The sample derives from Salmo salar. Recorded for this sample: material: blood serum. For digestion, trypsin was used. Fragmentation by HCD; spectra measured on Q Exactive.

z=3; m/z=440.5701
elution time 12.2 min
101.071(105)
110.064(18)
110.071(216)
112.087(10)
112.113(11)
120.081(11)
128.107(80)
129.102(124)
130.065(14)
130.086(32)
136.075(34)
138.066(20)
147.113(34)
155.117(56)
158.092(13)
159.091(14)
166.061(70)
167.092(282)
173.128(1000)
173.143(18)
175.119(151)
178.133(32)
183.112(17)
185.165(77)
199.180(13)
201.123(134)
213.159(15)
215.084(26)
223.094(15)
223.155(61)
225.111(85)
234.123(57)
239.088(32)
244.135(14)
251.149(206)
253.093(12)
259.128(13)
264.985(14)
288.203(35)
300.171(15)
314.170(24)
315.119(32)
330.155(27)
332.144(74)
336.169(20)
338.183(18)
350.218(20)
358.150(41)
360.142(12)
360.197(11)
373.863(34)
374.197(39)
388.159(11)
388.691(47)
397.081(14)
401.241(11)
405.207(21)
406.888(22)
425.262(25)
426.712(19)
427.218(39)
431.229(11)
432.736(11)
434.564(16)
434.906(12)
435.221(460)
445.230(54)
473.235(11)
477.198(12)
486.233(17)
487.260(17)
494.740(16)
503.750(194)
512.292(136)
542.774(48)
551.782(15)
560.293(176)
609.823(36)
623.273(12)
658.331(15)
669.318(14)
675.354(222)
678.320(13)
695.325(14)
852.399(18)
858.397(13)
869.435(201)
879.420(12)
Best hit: TVLHH(cam)YSHLR 0.90
Theoretical neutral mass: 1318.6895 Da; Mass error: -0.7 ppm; Bonds covered: 9 of 9; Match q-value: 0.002; Neutral mass: 1318.688 Da; Stretches of unproven order: none
Identified fragments: 110.071 imm. H; 112.087 imm. R-NH3; 136.075 imm. Y; 158.092 y1-NH3; 173.128 a2; 175.119 y1; 183.112 b2-H2O; 185.165 int(VL-CO); 201.123 b2; 213.159 int(VL); 223.155 int(LH-CO); 251.149 int(LH); 288.203 y2; 314.170 b5-H2O²⁺; 330.155 int(H(cam)Y-CO); 332.144 int(HH(cam)); 336.169 y7³⁺; 338.183 y5²⁺; 350.218 int(VLH); 358.150 int(H(cam)Y); 373.863 y8³⁺; 374.197 y8³⁺+i; 388.159 int(YSH); 406.888 y9³⁺; 425.262 y3; 426.712 y6-NH3²⁺; 434.564 parent-H2O³⁺; 435.221 y6²⁺; 445.230 int(LHH(cam)); 494.740 y7-H2O²⁺; 503.750 y7²⁺; 512.292 y4; 551.782 y8-NH3²⁺; 560.293 y8²⁺; 609.823 y9²⁺; 658.331 y5-NH3; 675.354 y5; 869.435 y6